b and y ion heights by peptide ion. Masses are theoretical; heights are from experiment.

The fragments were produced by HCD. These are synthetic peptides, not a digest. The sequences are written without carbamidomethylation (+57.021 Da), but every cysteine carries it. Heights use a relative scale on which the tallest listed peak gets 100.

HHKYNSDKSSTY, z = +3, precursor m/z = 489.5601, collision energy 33
138.066: 7% (b2(2+))
182.081: 100% (y1)
275.125: 43% (b2)
283.129: 19% (y2)
283.645: 16% (b4(2+))
403.220: 11% (b3)
441.696: 11% (b7(2+))
505.744: 11% (b8(2+))
549.260: 26% (b9(2+))
566.283: 9% (b4)
592.776: 10% (b10(2+))
643.300: 17% (b11(2+))
665.307: 23% (y11(2+))
700.315: 10% (y6)
882.385: 10% (b7)

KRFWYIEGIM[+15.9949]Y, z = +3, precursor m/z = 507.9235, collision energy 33
182.081: 71% (y1)
329.117: 10% (y2)
391.211: 15% (b5(2+))
447.753: 23% (b6(2+))
540.785: 100% (b8(2+))
597.327: 38% (b9(2+))
618.351: 16% (b4)
781.414: 27% (b5)
894.498: 22% (b6)
1023.541: 11% (b7)
1080.562: 80% (b8)
1193.647: 8% (b9)

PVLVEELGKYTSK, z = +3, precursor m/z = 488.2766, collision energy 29
147.113: 13% (y1)
197.128: 58% (b2)
234.145: 6% (y2)
310.213: 20% (b3)
335.193: 3% (y3)
342.190: 6% (y6(2+))
398.732: 10% (y7(2+))
409.281: 3% (b4)
463.253: 5% (y8(2+))
498.256: 7% (y4)
527.774: 12% (y9(2+))
538.324: 6% (b5)
577.309: 30% (y10(2+))
633.851: 100% (y11(2+))
667.366: 14% (b6)
683.372: 59% (y6)
683.385: 59% (y12(2+))
796.456: 7% (y7)
925.499: 5% (y8)
1054.542: 9% (y9)
1153.610: 2% (y10)

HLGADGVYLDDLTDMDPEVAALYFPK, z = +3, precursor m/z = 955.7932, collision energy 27
147.113: 7% (y1)
244.166: 39% (y2)
251.150: 10% (b2)
379.209: 5% (b4)
391.234: 35% (y3)
463.740: 12% (b9(2+))
494.236: 8% (b5)
554.297: 21% (y4)
567.813: 61% (y10(2+))
578.767: 9% (b11(2+))
625.327: 4% (y11(2+))
635.309: 7% (b12(2+))
650.326: 51% (b7)
667.381: 15% (y5)
685.833: 20% (b13(2+))
738.419: 23% (y6)
743.346: 4% (b14(2+))
809.456: 24% (y7)
813.389: 42% (b8)
908.524: 14% (y8)
926.473: 30% (b9)
1037.567: 9% (y9)
1041.500: 17% (b10)
1064.481: 4% (b20(2+))
1099.999: 8% (b21(2+))
1134.619: 100% (y10)
1156.527: 47% (b11)
1156.541: 47% (b22(2+))
1249.646: 43% (y11)
1269.611: 29% (b12)
1370.659: 6% (b13)
1380.687: 13% (y12)
1485.686: 10% (b14)
1495.714: 14% (y13)
1596.761: 10% (y14)
1616.726: 8% (b15)
1731.753: 22% (b16)

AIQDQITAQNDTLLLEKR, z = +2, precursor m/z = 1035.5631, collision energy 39
175.119: 85% (y1)
185.128: 41% (b2)
303.214: 95% (y2)
313.187: 42% (b3)
428.214: 46% (b4)
432.257: 33% (y3)
545.341: 28% (y4)
556.273: 15% (b5)
658.425: 33% (y5)
669.357: 5% (b6)
771.509: 13% (y6)
872.556: 93% (y7)
987.583: 24% (y8)
1101.626: 37% (y9)
1229.685: 41% (y10)
1300.722: 61% (y11)
1401.770: 100% (y12)
1514.854: 27% (y13)
1642.912: 6% (y14)
1757.939: 10% (y15)

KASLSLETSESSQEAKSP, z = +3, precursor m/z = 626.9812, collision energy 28
116.071: 100% (y1)
200.139: 21% (b2)
203.103: 68% (y2)
287.171: 8% (b3)
330.172: 5% (y6(2+))
331.198: 19% (y3)
365.211: 5% (b7(2+))
373.688: 5% (y7(2+))
400.255: 11% (b4)
402.235: 16% (y4)
415.735: 4% (b8(2+))
417.204: 4% (y8(2+))
487.287: 11% (b5)
523.772: 4% (b10(2+))
531.277: 17% (y5)
567.288: 11% (b11(2+))
600.372: 24% (b6)
659.336: 12% (y6)
674.833: 6% (b13(2+))
729.414: 35% (b7)
739.354: 14% (b14(2+))
746.368: 14% (y7)
774.873: 6% (b15(2+))
830.462: 22% (b8)
833.400: 23% (y8)
882.437: 54% (b17(2+))
917.494: 17% (b9)
962.443: 9% (y9)
1046.536: 20% (b10)
1049.475: 7% (y10)
1133.568: 10% (b11)
1150.522: 4% (y11)
1220.600: 5% (b12)

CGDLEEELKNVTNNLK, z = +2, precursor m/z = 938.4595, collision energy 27
147.113: 13% (y1)
260.197: 22% (y2)
333.086: 84% (b3)
488.283: 31% (y4)
575.213: 60% (b5)
589.330: 79% (y5)
688.399: 34% (y6)
704.256: 20% (b6)
772.420: 100% (y13(2+))
802.442: 83% (y7)
808.865: 24% (b14(2+))
829.933: 24% (y14(2+))
833.298: 56% (b7)
865.407: 60% (b15(2+))
946.382: 68% (b8)
1043.621: 65% (y9)
1172.663: 63% (y10)
1188.520: 32% (b10)
1287.589: 34% (b11)
1301.706: 74% (y11)
1430.749: 27% (y12)